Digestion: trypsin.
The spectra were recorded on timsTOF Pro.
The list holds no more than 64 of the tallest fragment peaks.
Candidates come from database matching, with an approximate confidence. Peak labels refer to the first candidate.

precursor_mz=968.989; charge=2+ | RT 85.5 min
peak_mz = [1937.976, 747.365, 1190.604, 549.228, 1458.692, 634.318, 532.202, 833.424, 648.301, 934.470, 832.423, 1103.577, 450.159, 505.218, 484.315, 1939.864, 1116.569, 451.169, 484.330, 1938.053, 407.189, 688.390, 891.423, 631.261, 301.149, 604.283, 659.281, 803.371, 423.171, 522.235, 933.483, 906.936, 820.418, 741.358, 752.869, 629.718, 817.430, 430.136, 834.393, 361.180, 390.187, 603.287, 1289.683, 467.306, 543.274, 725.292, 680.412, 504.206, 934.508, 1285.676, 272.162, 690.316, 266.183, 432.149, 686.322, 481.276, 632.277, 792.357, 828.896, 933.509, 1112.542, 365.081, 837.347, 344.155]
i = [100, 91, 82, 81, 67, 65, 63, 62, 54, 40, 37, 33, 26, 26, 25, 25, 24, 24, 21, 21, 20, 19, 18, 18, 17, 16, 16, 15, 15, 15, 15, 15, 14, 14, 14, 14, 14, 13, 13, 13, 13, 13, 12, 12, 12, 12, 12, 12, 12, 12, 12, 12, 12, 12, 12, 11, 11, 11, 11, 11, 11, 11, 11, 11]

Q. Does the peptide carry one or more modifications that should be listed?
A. Negative.

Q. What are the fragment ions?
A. 634.318 y6; 832.423 y8 +PT; 933.483 y9 +T; 1103.577 y11 +GI; 1190.604 y12 +S; 1289.683 y13 +V; 450.159 b4; 549.228 b5 +V; 648.301 b6 +V; 747.365 b7 +V; 834.393 b8 +S; 891.423 b9 +G; 817.430 y16-NH3 2+; 432.149 b4-H2O; 532.202 b5-NH3; 631.261 b6-NH3; 272.162 GIT internal

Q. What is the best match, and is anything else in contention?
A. DGNYVVVSGITPTPFGEGK 0.99

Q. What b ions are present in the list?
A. b4, b5, b6, b7, b8 and b9.

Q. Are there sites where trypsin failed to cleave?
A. The peptide contains none.

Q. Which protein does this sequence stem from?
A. C-1-tetrahydrofolate synthase, mitochondrial (ade9, O43007), residues 393 to 411.